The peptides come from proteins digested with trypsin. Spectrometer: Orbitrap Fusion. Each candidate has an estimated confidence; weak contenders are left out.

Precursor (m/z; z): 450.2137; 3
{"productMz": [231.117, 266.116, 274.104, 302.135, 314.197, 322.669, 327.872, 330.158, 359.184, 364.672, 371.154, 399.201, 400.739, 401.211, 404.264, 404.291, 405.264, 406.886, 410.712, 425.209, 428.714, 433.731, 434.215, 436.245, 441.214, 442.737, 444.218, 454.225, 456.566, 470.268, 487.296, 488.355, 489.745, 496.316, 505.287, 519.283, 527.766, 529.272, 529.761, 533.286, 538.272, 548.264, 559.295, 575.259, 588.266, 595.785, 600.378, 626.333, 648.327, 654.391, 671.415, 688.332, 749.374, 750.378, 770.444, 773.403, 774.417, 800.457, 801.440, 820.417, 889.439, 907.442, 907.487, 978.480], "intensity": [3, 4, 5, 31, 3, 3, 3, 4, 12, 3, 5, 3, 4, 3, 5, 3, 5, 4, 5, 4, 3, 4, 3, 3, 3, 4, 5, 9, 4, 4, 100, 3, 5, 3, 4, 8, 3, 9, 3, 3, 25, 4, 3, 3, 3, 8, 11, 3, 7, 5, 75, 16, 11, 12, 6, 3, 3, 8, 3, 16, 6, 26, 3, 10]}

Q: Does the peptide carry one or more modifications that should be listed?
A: No, none to report.

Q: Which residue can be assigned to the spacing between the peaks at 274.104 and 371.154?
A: For a gap of 97.050, the match is proline (P), with residue mass 97.053.

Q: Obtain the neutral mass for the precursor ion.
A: 1347.619 Da, obtained as 3 × (m/z − 1.00728).

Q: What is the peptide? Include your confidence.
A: SADPASATEDTKR
Reliability: 0.99

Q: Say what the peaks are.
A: 274.104 = b3, 302.135 = int ATE, 359.184 = y10^3, 371.154 = b4, 404.264 = y3, 410.712 = y7^2, 444.218 = p-18^3, 454.225 = y8^2, 489.745 = y9^2, 519.283 = y4, 529.272 = y10-18^2, 529.761 = y10-17^2, 538.272 = y10^2, 595.785 = y11^2, 648.327 = y5, 749.374 = y6, 820.417 = y7, 889.439 = y8-18, 907.442 = y8, 978.480 = y9